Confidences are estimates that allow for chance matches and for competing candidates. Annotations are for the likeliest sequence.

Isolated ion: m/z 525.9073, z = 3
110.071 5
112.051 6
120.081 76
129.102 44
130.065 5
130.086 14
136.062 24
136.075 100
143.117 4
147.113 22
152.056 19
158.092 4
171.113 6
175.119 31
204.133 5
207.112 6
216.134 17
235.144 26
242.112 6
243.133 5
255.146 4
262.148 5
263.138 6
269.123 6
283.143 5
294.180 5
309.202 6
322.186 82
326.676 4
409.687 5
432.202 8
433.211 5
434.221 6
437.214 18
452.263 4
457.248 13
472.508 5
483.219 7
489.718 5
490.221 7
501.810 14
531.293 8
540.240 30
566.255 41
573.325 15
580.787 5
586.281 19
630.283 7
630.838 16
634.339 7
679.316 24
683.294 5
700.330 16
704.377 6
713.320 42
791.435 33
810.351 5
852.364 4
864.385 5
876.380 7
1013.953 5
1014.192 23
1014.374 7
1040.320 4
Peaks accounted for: 175.119 [y1 +R] | 322.186 [y2 +F] | 437.214 [y3 +D] | 566.255 [y4 +E] | 713.320 [y5 +F] | 876.380 [y6 +Y] | 216.134 [b2 +SK] | 432.202 [b4 +TD] | 586.281 [b6 +PG] | 700.330 [b7 +N] | 158.092 [y1-17] | 683.294 [b7-17] | 269.123 [PGN internal] | 120.081 [immonium F] | 136.075 [immonium Y]
Top candidate: SKTDPGNYFEDFR [99%]
PTMs: none | Chemical formula: C70H98N18O24 | Calculated mass: 1574.7001 Da | Error: -0.0 ppm | Explained intensity: 48% | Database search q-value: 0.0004 | Neutral mass: 1574.700 Da

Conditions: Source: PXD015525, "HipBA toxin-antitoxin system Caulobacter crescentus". The sample was obtained from Caulobacter vibrioides NA1000. Sample conditions: strain: NA1000; material: cells; genotype: wild type; time: exponential phase; medium: PYE; extract: SCX fraction, IMAC phosphopeptide enrichment. Digestion: trypsin. The measurements used Q Exactive as the mass spectrometer and HCD for fragmentation.